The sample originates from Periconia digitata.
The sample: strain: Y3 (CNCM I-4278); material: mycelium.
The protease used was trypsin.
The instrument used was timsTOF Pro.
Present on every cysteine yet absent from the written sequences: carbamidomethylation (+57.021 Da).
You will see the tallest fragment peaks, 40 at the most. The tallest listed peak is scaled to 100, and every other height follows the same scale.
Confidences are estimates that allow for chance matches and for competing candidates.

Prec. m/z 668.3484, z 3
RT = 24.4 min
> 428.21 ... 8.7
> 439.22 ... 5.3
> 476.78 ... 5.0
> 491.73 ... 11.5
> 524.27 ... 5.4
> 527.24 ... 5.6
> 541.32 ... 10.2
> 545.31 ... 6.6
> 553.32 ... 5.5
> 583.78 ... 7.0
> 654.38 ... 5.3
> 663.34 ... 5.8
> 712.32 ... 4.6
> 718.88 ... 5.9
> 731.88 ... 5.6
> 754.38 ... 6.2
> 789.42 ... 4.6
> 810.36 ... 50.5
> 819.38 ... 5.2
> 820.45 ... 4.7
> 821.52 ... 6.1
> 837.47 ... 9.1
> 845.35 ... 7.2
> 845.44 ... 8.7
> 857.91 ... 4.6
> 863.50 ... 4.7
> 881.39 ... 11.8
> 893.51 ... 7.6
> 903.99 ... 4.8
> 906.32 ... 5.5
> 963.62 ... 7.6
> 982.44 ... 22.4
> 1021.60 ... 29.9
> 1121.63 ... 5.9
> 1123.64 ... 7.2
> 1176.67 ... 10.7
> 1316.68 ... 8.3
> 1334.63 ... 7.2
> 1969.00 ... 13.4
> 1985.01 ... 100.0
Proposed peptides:
1. AELNIKPALATANQEYEK - 0.99
Chemical formula: C88H143N23O30
Theoretical neutral mass: 2002.0371 Da
Share of listed intensity explained: 42%
Residues the ladder does not order: A1-L3, K6-A8, N13-E15, Y16-K18
Marked peaks: b4 428.21 | y3 439.22 | y8++ 491.73 | b5-NH3 524.27 | y9++ 527.24 | y10++ 583.78 | y13++ 731.88 | y6 810.36 | b8-NH3 820.45 | y15++ 845.44 | y7 881.39 | y8 982.44 | b10 1021.60 | b12-NH3 1176.67